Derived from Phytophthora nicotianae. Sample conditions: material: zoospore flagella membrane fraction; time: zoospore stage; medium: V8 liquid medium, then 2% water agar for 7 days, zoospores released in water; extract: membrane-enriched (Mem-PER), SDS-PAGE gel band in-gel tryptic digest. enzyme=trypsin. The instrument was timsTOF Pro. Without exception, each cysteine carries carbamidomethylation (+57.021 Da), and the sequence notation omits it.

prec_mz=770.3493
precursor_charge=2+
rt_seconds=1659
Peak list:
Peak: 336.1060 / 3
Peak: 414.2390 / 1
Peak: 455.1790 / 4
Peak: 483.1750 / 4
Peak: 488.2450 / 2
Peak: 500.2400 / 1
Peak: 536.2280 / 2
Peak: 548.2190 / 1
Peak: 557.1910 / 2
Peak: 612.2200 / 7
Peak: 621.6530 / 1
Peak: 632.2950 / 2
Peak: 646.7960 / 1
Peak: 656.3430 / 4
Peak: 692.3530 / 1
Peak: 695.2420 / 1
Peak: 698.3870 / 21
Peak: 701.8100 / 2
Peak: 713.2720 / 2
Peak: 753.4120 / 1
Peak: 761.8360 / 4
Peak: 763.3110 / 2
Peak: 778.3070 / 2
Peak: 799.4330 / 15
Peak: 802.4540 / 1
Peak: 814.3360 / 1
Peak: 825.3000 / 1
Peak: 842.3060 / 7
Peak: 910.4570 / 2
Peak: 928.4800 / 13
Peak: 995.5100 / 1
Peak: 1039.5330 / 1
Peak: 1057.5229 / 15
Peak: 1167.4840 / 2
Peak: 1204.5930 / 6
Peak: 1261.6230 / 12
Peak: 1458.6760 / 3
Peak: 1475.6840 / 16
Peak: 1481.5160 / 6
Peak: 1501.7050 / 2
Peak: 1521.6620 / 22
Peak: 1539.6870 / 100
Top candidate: M(ox)MGFEETPLDTPR 55% or MM(ox)GFEETPLDTPR 40%
The peaks do not settle the modification site.
Fragment ions, assuming the first:
1539.6870: prec
698.3870: y6
1057.5229: y9
799.4330: y7
928.4800: y8
1261.6230: y11
842.3060: b7
612.2200: b5
1204.5930: y10
483.1750: b4
455.1790: a4
761.8360: prec-NH3++
336.1060: b3
1167.4840: b10
910.4570: y8-H2O
488.2450: y4
778.3070: b7-CH4SO
548.2190: b5-CH4SO